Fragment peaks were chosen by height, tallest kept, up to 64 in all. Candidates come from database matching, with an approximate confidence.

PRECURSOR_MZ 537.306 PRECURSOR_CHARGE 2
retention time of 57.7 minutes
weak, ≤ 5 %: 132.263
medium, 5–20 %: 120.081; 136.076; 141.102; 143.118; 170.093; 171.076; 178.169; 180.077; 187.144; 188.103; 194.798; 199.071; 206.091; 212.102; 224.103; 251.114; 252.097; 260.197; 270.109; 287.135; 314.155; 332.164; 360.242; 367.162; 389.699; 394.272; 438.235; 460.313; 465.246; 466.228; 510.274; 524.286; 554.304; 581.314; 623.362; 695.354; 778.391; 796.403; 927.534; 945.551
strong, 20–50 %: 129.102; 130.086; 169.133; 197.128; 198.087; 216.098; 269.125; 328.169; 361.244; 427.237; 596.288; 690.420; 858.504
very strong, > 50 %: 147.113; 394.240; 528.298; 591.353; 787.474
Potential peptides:
1. QSAPVMVTIK - very strong
Mods: none
Elemental formula: C47H84N12O14S
Monoisotopic mass: 1072.5951 Da
Intensity explained: 79%
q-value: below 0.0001
Taxon: Trichoplusia ni
Precursor neutral mass: 1072.597 Da
Order not fixed by the main ion series: none
Assigned peaks: 787.474: y7; 394.240: y7++; 591.353: y5; 528.298: precursor-H2O++; 147.113: y1; 169.133: internal PV-CO; 198.087: b2-H2O; 690.420: y6; 129.102: y1-H2O; 361.244: y3; 130.086: y1-NH3; 858.504: y8; 328.169: internal PVM; 596.288: b6-H2O; 269.125: b3-H2O; 216.098: b2; 427.237: internal PVMV; 197.128: internal PV; 460.313: y4; 796.403: b8-H2O; 188.103: a2; 287.135: b3; 465.246: b5-H2O; 199.071: b2-NH3; 695.354: b7-H2O; 945.551: y9; 260.197: y2; 332.164: internal MVT; 314.155: internal MVT-H2O; 466.228: b5-NH3; 270.109: b3-NH3; 367.162: b4-NH3; 927.534: y9-H2O

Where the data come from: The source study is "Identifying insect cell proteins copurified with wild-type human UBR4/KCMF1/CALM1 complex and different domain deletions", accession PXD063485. Organism(s): Trichoplusia ni. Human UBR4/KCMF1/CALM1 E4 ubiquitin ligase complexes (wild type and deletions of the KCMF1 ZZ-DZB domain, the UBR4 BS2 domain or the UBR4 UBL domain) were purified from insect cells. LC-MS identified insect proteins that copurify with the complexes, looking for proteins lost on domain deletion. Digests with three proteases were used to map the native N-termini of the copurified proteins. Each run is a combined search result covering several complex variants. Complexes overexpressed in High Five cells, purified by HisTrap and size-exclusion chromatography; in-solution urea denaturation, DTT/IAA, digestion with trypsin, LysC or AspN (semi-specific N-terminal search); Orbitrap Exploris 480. Sample conditions: strain: High Five cells; material: purified recombinant human UBR4/KCMF1/CALM1 complex with copurified insect proteins; extract: HisTrap affinity and size-exclusion purification. The digesting enzyme was trypsin. The instrument was Orbitrap Exploris 480, and the fragmentation method was HCD.